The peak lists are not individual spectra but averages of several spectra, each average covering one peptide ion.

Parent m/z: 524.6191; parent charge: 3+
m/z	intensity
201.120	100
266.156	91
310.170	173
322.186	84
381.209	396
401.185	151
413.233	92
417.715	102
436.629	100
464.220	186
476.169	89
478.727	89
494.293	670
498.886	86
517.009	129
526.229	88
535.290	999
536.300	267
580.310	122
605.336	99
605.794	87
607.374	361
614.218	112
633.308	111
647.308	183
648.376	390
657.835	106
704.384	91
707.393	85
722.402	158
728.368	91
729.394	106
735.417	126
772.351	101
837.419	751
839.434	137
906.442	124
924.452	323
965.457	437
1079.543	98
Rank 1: VAHLNISDDLLAYK
Est. probability: 99%
Formula: C71H114N18O22; Share of listed intensity explained: 70%
Peak labels: 310.170: y2, 381.209: y3, 494.293: y4, 607.374: y5, 722.402: y6, 837.419: y7, 924.452: y8, 535.290: b5, 648.376: b6, 735.417: b7, 965.457: b9, 704.384: y6-H2O, 906.442: y8-H2O, 728.368: y13-NH3++, 201.120: internal IS, 322.186: internal AHL, 413.233: internal DLLA, 536.300: b5 iso1

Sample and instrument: Biological source: Zea mays. Fragmentation was carried out by CID.